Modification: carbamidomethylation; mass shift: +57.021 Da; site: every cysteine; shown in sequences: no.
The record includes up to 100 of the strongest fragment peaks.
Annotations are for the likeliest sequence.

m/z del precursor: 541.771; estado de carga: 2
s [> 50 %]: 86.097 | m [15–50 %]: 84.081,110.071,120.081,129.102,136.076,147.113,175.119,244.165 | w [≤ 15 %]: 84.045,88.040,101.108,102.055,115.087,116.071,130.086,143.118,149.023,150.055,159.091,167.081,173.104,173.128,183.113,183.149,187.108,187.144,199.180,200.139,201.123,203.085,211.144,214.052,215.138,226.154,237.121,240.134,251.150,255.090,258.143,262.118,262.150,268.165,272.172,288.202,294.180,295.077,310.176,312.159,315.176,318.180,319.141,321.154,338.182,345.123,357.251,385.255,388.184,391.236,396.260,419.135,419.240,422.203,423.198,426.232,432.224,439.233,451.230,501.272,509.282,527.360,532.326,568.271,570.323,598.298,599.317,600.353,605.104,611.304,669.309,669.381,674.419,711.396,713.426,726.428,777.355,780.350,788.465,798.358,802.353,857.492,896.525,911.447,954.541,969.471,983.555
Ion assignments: 86.097 (imm L/I), 129.102 (y1-H2O), 84.081 (imm K-NH3), 244.165 (y2), 120.081 (imm F), 147.113 (y1), 130.086 (y1-NH3), 226.154 (y2-H2O), 319.141 (int. NFG), 357.251 (y3), 101.108 (imm K), 295.077 (b2), 432.224 (int. NFGL), 788.465 (y7), 345.123 (b3-CH4SO), 318.180 (int. FGL), 674.419 (y6)
Putative IDs:
1) M[Oxidation]M[Oxidation]NFGLLPK, 99%
Modified residues: oxidation on M1 and oxidation on M2 | Chemical formula: C48H79N11O13S2 | Calculated monoisotopic mass: 1081.5300 Da | Backbone bonds with an ion: 5 of 8 | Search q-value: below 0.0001 | Protein match: ATP synthase f chain, mitochondrial-related (G4LVE7) | Species: Schistosoma mansoni | Stretches of unproven order: F4-L6
Another precursor seems to contribute: SDKGPILLETETYR, 3+, precursor 541.29. Ions: 175.119 (y1), 338.182 (y2), 388.184 (b4), 568.271 (y4), 798.358 (y6), 911.447 (y7)

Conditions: Sample origin: Schistosoma mansoni. The sample: material: male head; time: adult, 45 days after mouse infection; sex: male. Digestion enzyme: trypsin.